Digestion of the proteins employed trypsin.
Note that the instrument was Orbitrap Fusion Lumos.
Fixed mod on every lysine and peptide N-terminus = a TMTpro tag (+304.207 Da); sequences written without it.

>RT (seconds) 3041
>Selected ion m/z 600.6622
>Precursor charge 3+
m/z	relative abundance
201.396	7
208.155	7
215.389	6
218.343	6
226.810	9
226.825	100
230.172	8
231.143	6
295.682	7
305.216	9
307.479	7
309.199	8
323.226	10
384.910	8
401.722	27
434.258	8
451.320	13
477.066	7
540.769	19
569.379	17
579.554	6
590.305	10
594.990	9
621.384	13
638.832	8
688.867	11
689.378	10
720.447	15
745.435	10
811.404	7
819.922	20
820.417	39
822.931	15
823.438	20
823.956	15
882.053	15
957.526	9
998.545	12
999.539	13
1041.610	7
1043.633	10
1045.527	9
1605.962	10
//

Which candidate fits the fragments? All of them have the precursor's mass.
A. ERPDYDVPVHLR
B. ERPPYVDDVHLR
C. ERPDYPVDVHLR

Choice A (ERPDYDVPVHLR). b and y ions that find a matching peak: 9 for A, 3 for B and 5 for C.

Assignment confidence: 99%
Peaks accounted for: b2++ (295.682), intact tag (305.216), b4++ (401.722), b1 (434.258), b6++ (540.769), b7++ (590.305), precursor-NH3+++ (594.990), y5 (621.384), b8++ (638.832), y6 (720.447), y8 (998.545)